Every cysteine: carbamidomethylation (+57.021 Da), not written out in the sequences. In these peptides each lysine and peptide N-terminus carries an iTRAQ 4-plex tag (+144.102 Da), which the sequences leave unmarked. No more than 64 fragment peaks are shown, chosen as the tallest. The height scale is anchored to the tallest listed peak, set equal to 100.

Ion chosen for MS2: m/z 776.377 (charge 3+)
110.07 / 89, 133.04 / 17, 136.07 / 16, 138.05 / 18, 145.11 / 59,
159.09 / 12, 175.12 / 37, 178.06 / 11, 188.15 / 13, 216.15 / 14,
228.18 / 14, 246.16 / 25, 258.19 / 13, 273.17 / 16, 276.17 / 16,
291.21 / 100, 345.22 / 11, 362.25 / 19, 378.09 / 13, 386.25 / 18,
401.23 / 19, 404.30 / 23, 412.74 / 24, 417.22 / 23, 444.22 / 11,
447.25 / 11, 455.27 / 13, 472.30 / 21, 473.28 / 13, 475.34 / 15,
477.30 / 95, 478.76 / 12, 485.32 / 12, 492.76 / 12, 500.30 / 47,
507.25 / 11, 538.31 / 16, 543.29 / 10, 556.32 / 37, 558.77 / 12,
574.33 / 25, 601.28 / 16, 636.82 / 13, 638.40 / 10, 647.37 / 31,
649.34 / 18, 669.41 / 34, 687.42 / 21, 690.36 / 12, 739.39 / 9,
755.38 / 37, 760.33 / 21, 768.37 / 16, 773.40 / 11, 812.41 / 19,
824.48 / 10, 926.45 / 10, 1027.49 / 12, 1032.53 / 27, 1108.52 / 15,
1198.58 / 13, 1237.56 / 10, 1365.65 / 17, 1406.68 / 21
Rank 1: IQSTLHCCGVTNYGDWK (firm)
Molecular formula: C95[13C]6H155N27[15N]2O30S2
Monoisotopic mass: 2326.1078 Da
Bond coverage: 14 of 16
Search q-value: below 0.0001
Source protein: Tetraspanin-6 (Tspan6, O70401)
Protein positions: 147-163
Precursor neutral mass: 2326.109 Da
Residues whose order the peaks leave open: C8-G9, G14-D15
Identified fragments: {"291.21": "y1", "477.30": "y2", "649.34": "y4", "812.41": "y5", "926.45": "y6", "1027.49": "y7", "258.19": "b1", "386.25": "b2", "473.28": "b3", "574.33": "b4", "687.42": "b5", "824.48": "b6", "412.74": "b6++", "492.76": "b7++", "601.28": "b9++", "455.27": "b3-H2O", "556.32": "b4-H2O", "669.41": "b5-H2O", "378.09": "int(CCG)", "110.07": "Imm-H", "133.04": "Imm-C(cam)", "136.07": "Imm-Y", "159.09": "Imm-W", "145.11": "intact tag"}

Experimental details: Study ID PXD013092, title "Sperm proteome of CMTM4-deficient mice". Species: Mus musculus. Recorded for this sample: material: sperm; itraq mix: Cmtm4 knockout and wild type. The sample was digested using trypsin. The mass spectrometer was Q Exactive.